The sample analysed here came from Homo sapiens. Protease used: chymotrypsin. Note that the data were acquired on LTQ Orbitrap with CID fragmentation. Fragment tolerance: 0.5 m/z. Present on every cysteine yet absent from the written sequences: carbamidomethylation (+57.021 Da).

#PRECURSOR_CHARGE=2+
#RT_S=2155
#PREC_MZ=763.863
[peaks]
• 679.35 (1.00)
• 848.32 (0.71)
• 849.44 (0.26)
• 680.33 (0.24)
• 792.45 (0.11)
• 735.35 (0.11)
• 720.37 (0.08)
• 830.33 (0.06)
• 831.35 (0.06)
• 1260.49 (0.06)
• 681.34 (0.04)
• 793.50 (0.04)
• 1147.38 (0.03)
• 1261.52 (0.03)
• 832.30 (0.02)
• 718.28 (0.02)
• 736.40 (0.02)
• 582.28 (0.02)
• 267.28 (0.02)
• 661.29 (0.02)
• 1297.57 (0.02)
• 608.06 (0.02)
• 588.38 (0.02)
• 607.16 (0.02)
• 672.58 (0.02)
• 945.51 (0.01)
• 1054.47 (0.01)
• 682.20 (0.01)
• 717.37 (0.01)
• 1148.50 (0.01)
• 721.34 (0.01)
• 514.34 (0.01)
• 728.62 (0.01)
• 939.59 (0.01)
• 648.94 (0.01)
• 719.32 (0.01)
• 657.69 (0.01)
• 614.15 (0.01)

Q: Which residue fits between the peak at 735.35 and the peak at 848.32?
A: Subtraction gives 112.97, which matches the residue mass of leucine or isoleucine (L/I) (113.08).

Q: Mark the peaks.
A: y6 679.35 | y7 +L 792.45 | b6 735.35 | b7 +L 848.32 | b8 +P 945.51 | b10 +DS 1147.38 | b11 +I 1260.49 | b6-NH3 718.28 | b7-H2O 830.33 | y6 M+1 680.33 | b6-NH3 M+1 719.32 | b6 M+1 736.40 | y7 M+1 793.50 | b7 M+1 849.44 | b10 M+1 1148.50 | b11 M+1 1261.52

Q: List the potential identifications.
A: CLAQDFLPDSITF
ID confidence: firm, 99%
Runners-up: n/a

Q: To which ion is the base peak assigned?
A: At m/z 679.35: y6, corresponding to the last 6 residues (PDSITF), charge 1+.

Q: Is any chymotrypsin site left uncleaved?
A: The sequence shows 2: after L2 and F6.

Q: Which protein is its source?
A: Immunoglobulin heavy constant mu (IGHM, P01871), residues 28 to 40 (shared; other genes: 1).

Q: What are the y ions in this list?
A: y6 and y7.